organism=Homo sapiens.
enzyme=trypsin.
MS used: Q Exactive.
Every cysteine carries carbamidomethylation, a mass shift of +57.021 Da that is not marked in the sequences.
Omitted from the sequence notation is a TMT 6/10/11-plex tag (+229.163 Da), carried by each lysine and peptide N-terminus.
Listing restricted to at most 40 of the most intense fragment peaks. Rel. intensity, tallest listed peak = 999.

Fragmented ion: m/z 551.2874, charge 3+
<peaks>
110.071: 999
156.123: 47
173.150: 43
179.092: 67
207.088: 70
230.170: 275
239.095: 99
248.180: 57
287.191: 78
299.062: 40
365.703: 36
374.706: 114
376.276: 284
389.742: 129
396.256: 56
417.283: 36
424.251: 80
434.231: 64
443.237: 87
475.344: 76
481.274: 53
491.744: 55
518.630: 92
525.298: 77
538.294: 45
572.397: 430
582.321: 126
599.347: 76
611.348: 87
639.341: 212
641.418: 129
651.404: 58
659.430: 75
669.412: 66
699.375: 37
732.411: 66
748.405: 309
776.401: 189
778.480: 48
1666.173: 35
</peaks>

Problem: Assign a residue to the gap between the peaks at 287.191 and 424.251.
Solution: Difference 137.060, in line with histidine (H) (residue mass 137.059).

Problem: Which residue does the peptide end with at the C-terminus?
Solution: That is lysine (K).

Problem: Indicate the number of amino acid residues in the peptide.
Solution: Length: 11 residues.

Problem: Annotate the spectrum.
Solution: 376.276 y1; 475.344 y2; 572.397 y3; 287.191 b1; 424.251 b2; 525.298 b3; 582.321 b4; 639.341 b5; 776.401 b6; 641.418 y4-H3PO4; 778.480 y5-H3PO4; 389.742 y5-H3PO4++; 491.744 b8-H3PO4++; 396.256 a2; 611.348 a5; 748.405 a6; 518.630 prec-H3PO4+++; 110.071 imm. H; 230.170 cleaved tag

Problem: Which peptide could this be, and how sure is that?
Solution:
* GHTGGHHS(ph)PVK, high, 99%

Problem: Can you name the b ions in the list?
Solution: b1, b2, b3, b4, b5 and b6.

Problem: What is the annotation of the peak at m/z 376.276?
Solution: The signal at m/z 376.276 corresponds to y1, namely the last residue (K), charge 1+.

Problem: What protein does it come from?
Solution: Selenocysteine lyase (SCLY, Q96I15), residues 122 to 132.